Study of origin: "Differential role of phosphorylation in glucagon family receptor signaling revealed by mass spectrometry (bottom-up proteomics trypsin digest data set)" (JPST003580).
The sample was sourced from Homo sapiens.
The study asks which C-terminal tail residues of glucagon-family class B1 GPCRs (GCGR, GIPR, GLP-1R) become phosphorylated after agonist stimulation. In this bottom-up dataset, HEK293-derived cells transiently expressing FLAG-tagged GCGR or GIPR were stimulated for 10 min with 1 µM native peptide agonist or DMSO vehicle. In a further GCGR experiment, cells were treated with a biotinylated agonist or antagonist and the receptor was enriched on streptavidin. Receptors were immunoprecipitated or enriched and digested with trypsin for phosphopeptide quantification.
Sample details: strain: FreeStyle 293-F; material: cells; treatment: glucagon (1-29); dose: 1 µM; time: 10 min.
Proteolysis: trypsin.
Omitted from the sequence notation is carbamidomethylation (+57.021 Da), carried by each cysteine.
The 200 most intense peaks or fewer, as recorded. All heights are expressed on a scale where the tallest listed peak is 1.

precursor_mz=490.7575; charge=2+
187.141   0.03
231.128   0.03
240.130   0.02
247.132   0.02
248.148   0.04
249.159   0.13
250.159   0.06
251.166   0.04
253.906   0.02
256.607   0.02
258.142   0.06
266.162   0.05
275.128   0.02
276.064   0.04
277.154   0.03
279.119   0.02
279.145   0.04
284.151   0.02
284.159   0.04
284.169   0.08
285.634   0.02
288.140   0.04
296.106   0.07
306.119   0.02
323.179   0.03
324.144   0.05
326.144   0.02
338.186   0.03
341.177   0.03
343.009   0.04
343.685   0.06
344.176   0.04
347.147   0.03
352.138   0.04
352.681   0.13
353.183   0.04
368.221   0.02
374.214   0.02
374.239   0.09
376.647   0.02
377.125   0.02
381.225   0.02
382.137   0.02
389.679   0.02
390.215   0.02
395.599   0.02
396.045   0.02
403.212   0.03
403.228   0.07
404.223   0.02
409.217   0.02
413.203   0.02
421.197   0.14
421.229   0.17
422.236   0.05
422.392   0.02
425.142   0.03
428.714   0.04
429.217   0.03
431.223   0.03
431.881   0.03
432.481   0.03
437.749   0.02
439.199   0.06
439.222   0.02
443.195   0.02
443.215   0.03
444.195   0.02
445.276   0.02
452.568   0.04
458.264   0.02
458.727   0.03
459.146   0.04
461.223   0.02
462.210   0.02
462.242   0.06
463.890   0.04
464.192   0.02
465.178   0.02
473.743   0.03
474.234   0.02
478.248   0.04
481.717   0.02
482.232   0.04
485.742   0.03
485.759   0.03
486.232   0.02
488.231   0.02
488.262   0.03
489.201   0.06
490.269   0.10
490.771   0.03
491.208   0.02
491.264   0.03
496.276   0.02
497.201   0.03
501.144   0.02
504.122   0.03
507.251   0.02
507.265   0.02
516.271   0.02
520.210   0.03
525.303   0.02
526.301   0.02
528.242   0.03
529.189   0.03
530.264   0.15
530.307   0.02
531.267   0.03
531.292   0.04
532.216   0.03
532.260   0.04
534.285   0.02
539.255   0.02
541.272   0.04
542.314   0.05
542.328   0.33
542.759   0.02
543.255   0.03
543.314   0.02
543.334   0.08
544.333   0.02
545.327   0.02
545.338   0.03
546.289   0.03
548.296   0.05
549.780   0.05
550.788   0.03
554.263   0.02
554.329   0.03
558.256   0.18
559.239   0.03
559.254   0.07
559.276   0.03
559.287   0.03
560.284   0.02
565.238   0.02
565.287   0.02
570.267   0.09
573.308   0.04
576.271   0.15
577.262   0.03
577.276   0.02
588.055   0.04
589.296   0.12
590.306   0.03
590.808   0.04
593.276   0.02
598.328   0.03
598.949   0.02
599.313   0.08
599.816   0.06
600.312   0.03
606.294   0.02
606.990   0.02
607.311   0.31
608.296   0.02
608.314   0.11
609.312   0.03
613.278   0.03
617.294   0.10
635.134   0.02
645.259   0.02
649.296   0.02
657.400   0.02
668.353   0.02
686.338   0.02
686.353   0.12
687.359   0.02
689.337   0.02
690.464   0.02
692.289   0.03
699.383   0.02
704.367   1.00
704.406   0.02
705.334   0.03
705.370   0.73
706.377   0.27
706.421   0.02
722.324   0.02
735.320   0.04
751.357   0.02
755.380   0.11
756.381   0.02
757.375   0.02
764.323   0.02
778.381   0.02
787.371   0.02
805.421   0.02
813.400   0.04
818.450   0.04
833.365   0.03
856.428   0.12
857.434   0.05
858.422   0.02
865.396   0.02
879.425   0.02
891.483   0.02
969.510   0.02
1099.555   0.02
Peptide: YLPWHHK (confidence 85%)
Modifications: none
Calculated mass: 979.5028 Da
Error: -2.4 ppm
Matched intensity: 37%
Bonds covered: 4 of 6
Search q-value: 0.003
From protein: Glucagon receptor (GCGR, P47871)
Location: 84-90
Organism: Homo sapiens
Termini: one end was not made by the enzyme
Order not fixed by the main ion series: Y1-L2, H6-K7
Interpreted peaks:
- 704.367: y5
- 705.370: y5 M+1
- 607.311: y4
- 706.377: y5 M+2
- 558.256: int PWHH
- 421.229: y3
- 421.197: int PWH
- 352.681: y5 2+
- 249.159: a2
- 589.296: y4-H2O
- 608.314: y4 M+1
- 284.169: y2
- 559.254: int PWHH M+1
- 266.162: y2-H2O
- 422.236: y3 M+1
- 353.183: y5 2+ M+1
- 344.176: y5-NH3 2+
- 609.312: y4 M+2
- 277.154: b2
- 374.214: b3